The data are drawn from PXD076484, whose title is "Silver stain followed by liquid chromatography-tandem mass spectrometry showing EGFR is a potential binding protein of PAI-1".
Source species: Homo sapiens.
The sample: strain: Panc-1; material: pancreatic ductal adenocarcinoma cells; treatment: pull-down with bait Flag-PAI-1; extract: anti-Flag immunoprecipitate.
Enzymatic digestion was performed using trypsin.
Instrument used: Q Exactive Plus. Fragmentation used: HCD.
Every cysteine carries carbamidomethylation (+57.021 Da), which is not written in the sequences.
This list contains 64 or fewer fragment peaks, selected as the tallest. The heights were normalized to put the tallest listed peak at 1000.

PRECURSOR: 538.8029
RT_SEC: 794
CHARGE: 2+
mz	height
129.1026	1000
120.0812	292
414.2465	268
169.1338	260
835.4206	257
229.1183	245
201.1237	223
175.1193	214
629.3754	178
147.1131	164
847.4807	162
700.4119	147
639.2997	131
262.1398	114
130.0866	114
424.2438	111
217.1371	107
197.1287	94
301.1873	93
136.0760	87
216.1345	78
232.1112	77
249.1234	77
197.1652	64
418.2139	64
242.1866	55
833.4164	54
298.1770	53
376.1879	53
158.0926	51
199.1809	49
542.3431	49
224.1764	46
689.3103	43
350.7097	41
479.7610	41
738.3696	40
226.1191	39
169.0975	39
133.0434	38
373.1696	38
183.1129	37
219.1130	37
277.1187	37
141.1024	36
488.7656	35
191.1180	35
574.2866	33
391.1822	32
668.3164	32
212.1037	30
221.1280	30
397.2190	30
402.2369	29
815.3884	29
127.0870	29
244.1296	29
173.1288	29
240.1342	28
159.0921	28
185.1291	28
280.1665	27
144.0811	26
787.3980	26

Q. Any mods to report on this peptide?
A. No.

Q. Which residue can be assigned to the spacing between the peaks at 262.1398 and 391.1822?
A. A residue mass of 129.0426, that of glutamate (E), matches the observed gap of 129.0424.

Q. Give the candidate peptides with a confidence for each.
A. KLPVTFEDK
ID confidence: 0.99
Other possibilities: none in contention

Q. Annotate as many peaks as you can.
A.
Imm-F: 120.0812
y1-H2O+: 129.1026
y1-NH3+: 130.0866
y1+: 147.1131
b2-H2O+: 224.1764
b2+: 242.1866
y2-H2O+: 244.1296
y2+: 262.1398
int PVT-H2O: 280.1665
int PVT: 298.1770
y3-H2O+: 373.1696
y3+: 391.1822
y7++: 418.2139
int PVTFE: 574.2866
y5+: 639.2997
int PVTFED: 689.3103
y6+: 738.3696
y7+: 835.4206

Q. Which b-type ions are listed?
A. b2.

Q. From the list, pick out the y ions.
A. y1, y2, y3, y5, y6 and y7.

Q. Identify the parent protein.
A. Intersectin-1 (ITSN1, Q15811), residues 345 to 353; the same sequence is also encoded elsewhere (other genes: 1).